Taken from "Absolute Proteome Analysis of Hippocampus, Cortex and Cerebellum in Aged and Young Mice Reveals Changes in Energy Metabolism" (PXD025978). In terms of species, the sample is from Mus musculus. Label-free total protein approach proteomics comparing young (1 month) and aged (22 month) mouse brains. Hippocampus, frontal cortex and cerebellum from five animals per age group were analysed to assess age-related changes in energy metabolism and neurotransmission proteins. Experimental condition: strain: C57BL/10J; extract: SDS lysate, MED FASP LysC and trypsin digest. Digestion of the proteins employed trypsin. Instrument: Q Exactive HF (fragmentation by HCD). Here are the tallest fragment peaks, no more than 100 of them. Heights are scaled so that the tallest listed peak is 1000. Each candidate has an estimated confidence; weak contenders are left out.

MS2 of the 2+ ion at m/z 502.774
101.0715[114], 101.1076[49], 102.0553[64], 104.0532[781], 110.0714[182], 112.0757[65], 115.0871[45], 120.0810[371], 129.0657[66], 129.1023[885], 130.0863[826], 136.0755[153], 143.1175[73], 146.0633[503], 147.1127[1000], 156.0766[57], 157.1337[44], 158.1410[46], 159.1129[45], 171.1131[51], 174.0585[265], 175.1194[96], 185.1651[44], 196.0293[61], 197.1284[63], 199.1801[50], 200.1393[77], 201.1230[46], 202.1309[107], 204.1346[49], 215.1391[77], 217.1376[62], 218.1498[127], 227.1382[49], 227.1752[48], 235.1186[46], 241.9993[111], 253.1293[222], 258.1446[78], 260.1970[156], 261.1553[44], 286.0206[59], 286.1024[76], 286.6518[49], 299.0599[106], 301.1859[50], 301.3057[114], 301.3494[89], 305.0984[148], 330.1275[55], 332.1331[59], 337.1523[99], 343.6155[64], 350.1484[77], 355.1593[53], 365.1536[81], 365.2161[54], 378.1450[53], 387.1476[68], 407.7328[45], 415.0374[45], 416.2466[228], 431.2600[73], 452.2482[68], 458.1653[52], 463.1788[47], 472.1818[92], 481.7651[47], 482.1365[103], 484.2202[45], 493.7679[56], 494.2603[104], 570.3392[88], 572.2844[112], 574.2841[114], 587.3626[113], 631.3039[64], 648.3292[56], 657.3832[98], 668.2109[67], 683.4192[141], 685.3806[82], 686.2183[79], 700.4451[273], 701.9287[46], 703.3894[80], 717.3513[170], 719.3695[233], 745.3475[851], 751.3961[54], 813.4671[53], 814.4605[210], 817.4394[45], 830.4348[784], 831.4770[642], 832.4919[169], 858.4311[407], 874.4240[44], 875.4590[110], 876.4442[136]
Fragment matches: y1 (147.1127), y2 (260.1970), y4 (431.2600), y5 (587.3626), y6 (700.4451), y7++ (416.2466), b1 (174.0585), b2 (305.0984), b4 (574.2841), b5 (631.3039), b6 (745.3475), b7 (858.4311), y1-H2O (129.1023), y1-NH3 (130.0863), y5-NH3 (570.3392), y6-NH3 (683.4192), y7-NH3 (814.4605), y7-NH3++ (407.7328), a1 (146.0633), a6 (717.3513), a7 (830.4348), p-H2O++ (493.7679), p-NH3++ (494.2603), K immonium (101.1076), M immonium (104.0532)
First choice: (+42.01)-MMLRGNLK
Probability: 0.99
Molecular formula: C42H77N13O11S2 | Calculated mass: 1003.5307 Da | Matched intensity: 56% | Source protein: Paraspeckle component 1 (Pspc1, Q8R326) | Protein positions: 1-8 | Protein's organism: Mus musculus | Order not fixed by the main ion series: none